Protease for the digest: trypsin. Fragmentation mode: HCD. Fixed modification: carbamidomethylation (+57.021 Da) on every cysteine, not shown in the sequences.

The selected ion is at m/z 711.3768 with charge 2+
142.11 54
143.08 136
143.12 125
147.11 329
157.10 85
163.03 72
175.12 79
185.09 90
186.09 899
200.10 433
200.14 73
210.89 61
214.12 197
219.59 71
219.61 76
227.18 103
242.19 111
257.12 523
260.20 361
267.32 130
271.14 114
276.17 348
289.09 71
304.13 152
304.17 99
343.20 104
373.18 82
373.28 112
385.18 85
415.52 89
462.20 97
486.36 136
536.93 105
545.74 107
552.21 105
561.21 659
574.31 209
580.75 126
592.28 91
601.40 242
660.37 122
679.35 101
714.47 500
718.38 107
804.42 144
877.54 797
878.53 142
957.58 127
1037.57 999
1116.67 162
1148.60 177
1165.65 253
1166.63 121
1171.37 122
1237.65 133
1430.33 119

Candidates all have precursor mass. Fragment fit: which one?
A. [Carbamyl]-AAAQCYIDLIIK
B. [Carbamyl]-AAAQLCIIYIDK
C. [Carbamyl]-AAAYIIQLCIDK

The answer is A, [Carbamyl]-AAAQCYIDLIIK.

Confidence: 0.99
Fragment matches:
y8 1037.57
b2 186.09
y7 877.54
b3 257.12
y6 714.47
int. AQ 200.10
y2 260.20
y1 147.11
y9 1165.65
y5 601.40
y9-H2O^2 574.31
y9-NH3 1148.60
int. AA 143.08
y4 486.36
int. AAQ 271.14
y3 373.28
y2-H2O 242.19
int. LI 227.18
b4 385.18